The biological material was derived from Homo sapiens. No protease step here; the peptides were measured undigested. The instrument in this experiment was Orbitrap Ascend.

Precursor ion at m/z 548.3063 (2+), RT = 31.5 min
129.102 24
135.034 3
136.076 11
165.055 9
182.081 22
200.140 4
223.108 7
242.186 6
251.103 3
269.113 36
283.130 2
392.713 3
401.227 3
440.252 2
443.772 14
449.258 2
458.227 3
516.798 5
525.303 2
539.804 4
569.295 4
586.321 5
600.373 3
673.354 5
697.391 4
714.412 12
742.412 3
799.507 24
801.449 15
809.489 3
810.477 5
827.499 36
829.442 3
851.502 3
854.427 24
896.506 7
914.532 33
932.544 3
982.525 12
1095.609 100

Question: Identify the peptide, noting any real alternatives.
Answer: LKKTENISY (high, 99%)

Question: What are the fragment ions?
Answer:
182.081 → y1+ +Y
269.113 → y2+ +S
854.427 → y7+
982.525 → y8+ +K
242.186 → b2+ +LK
600.373 → b5+ +KTE
714.412 → b6+ +N
827.499 → b7+ +I
914.532 → b8+ +S
251.103 → y2-H2O+
697.391 → b6-NH3+
809.489 → b7-H2O+
810.477 → b7-NH3+
449.258 → b8-NH3++
799.507 → a7+
1095.609 → prec+
458.227 → TENI internal
136.076 → immonium Y

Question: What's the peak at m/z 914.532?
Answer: The ion at m/z 914.532 is b8+, corresponding to the first 8 residues (LKKTENIS), charge 1+.

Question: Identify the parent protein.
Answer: Pleckstrin homology domain-containing family A member 5 (PLEKHA5, Q9HAU0), residues 996 to 1004.